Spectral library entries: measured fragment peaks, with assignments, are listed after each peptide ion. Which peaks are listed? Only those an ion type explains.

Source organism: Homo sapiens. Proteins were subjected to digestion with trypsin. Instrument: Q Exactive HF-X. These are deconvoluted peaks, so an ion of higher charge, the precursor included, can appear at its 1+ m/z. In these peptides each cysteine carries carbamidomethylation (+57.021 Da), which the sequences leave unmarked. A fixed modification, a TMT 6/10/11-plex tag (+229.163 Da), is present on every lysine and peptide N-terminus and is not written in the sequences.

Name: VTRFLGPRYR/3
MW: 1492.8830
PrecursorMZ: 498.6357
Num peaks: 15
112.087 20 immonium R-NH3
136.076 100 immonium Y
158.092 10 y1-NH3
175.119 70 y1
230.170 70 intact tag
367.230 6 b4++
402.292 26 a2
423.772 6 b5++
430.287 84 b2
452.283 19 b6++
716.427 41 b4-NH3
733.454 18 b4
846.536 6 b5
886.533 21 b6-NH3
903.560 31 b6
Probability correct: 95%

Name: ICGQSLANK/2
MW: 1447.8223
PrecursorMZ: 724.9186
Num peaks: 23
101.071 4 immonium Q
230.170 100 intact tag
315.259 15 a1
343.254 21 b1
376.275 31 y1
490.318 9 y2
503.285 6 b2
560.309 3 b3
561.356 12 y3
660.374 3 a4
674.445 5 y4
688.365 5 b4
715.915 4 precursor-H2O++
716.407 6 precursor-NH3++
761.474 6 y5
775.397 11 b5
860.492 2 a6
870.478 2 b6-H2O
888.490 5 b6
946.563 4 y7
959.530 5 b7
1073.572 6 b8
1106.585 14 y8
Probability correct: 99%

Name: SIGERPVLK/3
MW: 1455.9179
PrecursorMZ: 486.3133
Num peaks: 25
102.055 5 immonium E
112.087 6 immonium R-NH3
230.170 32 intact tag
289.207 2 a1
317.202 7 b1
376.276 22 y1
402.292 3 a2
426.742 2 b6-NH3++
430.286 9 b2
489.360 23 y2
562.355 2 y8-NH3++
588.357 4 a4
588.429 6 y3
616.352 7 b4
685.481 22 y4
744.457 8 a5
755.425 12 b5-NH3
772.451 16 b5
824.555 3 y5-NH3
841.582 5 y5
1027.646 4 y7
1053.662 3 a8
1081.656 3 b8
1140.729 2 y8
1456.928 100 precursor
Probability correct: 99%

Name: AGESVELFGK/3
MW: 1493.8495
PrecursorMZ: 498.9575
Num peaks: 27
102.055 14 immonium E
120.081 62 immonium F
215.139 5 int. EL-CO
229.118 2 int. VE
230.170 33 intact tag
243.134 1 int. EL
273.212 3 a1
290.686 2 y3++
301.208 8 b1
358.228 4 b2
376.276 26 y1
433.297 100 y2
459.276 4 a3
487.271 20 b3
546.308 9 a4
556.292 18 b4-H2O
574.303 56 b4
580.365 52 y3
645.376 18 a5
655.361 5 b5-H2O
673.371 35 b5
693.449 11 y4
774.420 15 a6
802.414 65 b6
804.482 1 y5-H2O
822.493 4 y5
915.497 6 b7
Probability correct: 99%

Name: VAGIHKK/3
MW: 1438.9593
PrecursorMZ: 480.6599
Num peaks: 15
110.071 19 immonium H
230.170 100 intact tag
301.243 17 a1
329.238 21 b1
376.275 30 y1
400.275 9 b2
457.297 14 b3
542.386 5 a4
570.381 14 b4
707.440 6 b5
733.534 11 y2
870.593 21 y3
1040.698 12 y5
1064.699 6 b6
1111.735 43 y6
Probability correct: 99%

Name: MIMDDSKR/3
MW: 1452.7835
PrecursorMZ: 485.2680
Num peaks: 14
104.053 8 immonium M
112.087 12 immonium R-NH3
158.092 15 y1-NH3
175.119 72 y1
230.170 100 intact tag
333.216 7 a1
361.210 19 b1
474.295 18 b2
515.351 10 y2-NH3
605.332 6 b3
619.409 53 y3
720.361 17 b4
734.435 39 y4
835.389 5 b5
Probability correct: 99%